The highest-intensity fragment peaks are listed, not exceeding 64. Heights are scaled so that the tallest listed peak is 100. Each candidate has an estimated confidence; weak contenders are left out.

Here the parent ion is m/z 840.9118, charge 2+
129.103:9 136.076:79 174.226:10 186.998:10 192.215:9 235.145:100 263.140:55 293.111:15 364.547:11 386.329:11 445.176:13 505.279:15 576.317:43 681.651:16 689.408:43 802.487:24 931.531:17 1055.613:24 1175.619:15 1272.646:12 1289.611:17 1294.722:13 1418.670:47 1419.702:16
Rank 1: VYENDEEILANMLK, probability 0.99
Precursor mass error: +0.8 ppm
Share of listed intensity explained: 74%
Cleavages seen: 7 of 13
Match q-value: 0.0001
Precursor neutral mass: 1679.809 Da
Peak labels:
129.103 9 y(1)-H2O
136.076 79 imm Y
174.226 10 none
186.998 10 none
192.215 9 none
235.145 100 a(2)
263.140 55 b(2)
293.111 15 internal YE
364.547 11 none
386.329 11 none
445.176 13 none
505.279 15 y(4)
576.317 43 y(5)
681.651 16 none
689.408 43 y(6)
802.487 24 y(7)
931.531 17 y(8)
1055.613 24 none
1175.619 15 y(10)
1272.646 12 none
1289.611 17 none
1294.722 13 none
1418.670 47 y(12)
1419.702 16 none

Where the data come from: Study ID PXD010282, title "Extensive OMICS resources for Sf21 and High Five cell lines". Organisms in this study: Spodoptera frugiperda and Trichoplusia ni. The sample: strain: High Five; material: cells; extract: tryptic peptides, high pH reversed-phase prefractionated; method: MaxQuant Andromeda peak list, HCD FTMS. Proteins were digested with trypsin. Multiply charged fragments may be listed at their singly charged m/z, since the data were charge-deconvoluted.